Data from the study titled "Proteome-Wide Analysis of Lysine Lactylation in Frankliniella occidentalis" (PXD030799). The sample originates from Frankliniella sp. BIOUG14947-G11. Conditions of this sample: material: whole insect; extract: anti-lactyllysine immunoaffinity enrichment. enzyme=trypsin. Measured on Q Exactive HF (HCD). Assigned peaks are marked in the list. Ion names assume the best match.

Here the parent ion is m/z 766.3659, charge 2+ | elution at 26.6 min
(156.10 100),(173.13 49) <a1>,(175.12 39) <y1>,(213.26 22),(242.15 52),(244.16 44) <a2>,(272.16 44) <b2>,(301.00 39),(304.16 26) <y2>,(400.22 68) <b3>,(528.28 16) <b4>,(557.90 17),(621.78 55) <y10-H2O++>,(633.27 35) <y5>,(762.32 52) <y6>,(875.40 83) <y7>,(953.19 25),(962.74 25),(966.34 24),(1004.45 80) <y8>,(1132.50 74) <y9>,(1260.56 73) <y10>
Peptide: K[+72.0211]AQQELEEAEER - highly likely
Formula: C62H102N18O27 | Monoisotopic mass: 1530.7162 Da | Precursor error: +0.7 ppm | Share of listed intensity explained: 71% | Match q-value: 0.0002 | Precursor neutral mass: 1530.717 Da